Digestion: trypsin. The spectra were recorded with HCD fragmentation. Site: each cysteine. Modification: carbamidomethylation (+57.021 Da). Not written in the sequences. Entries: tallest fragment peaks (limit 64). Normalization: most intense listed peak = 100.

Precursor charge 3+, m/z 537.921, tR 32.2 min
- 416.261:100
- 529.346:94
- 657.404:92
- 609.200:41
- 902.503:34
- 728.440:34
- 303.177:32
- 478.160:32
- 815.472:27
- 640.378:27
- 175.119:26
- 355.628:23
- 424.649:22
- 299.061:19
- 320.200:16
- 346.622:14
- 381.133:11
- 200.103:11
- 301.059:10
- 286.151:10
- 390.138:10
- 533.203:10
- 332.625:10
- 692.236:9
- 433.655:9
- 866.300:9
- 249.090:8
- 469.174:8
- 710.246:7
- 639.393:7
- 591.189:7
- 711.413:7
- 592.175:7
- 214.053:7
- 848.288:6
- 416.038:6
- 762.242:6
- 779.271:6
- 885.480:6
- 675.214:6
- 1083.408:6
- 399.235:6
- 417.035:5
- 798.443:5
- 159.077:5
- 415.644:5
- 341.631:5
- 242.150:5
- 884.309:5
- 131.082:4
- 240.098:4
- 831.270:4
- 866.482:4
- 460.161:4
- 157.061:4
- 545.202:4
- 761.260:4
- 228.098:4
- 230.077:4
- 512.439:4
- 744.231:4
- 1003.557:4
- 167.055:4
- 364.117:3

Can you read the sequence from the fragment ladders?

The precursor ion (m/z 537.921, charge 3+) has a neutral mass of 1610.741 Da.

We read the y series from the C-terminus, starting from water plus a proton (19.018):
y1 175.119: +156.101 = R
y2 303.177: +128.058 = Q
y3 416.261: +113.084 = L/I
y4 529.346: +113.085 = L/I
y5 657.404: +128.058 = Q
y6 728.440: +71.036 = A
y7 815.472: +87.032 = S
y8 902.503: +87.031 = S
y9 1003.557: +101.054 = T
Going from the last y ion to the whole peptide (MH+): 608.19 = an unread stretch

Stepping through the b ions from the N-terminus, beginning from a proton (1.007):
b2 249.090: +248.083 = a gap that could be M(+15.99) + T
b3 364.117: +115.027 = D
b4 478.160: +114.043 = N
b5 609.200: +131.040 = M
b6 710.246: +101.046 = T
b8 884.309: +174.063 = a gap consistent with S + S
b10 1083.408: +199.099 = a gap that could be A + Q

These singly charged ions give only part of the sequence: <gap 248.083>DNMTSSAQLLQR. Leu and Ile weigh the same, so both are written L.

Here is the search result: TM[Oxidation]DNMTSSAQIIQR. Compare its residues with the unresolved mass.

- TM[Oxidation]: calculated 248.083, observed 248.083
Peptide mass: 1610.739 Da (calculated).

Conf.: 99%
Peak identities: 175.119 -> y1+ | 303.177 -> y2+ | 416.261 -> y3+ | 529.346 -> y4+ | 657.404 -> y5+ | 728.440 -> y6+ | 815.472 -> y7+ | 902.503 -> y8+ | 1003.557 -> y9+ | 249.090 -> b2+ | 364.117 -> b3+ | 478.160 -> b4+ | 609.200 -> b5+ | 710.246 -> b6+ | 884.309 -> b8+ | 1083.408 -> b10+ | 286.151 -> y2-NH3+ | 399.235 -> y3-NH3+ | 640.378 -> y5-NH3+ | 711.413 -> y6-NH3+ | 798.443 -> y7-NH3+ | 885.480 -> y8-NH3+ | 545.202 -> b5-CH4SO+ | 591.189 -> b5-H2O+ | 592.175 -> b5-NH3+ | 692.236 -> b6-H2O+ | 779.271 -> b7-H2O+ | 866.300 -> b8-H2O+ | 131.082 -> int SA-CO | 159.077 -> int SA | 200.103 -> int AQ | 230.077 -> int DN | 242.150 -> int QI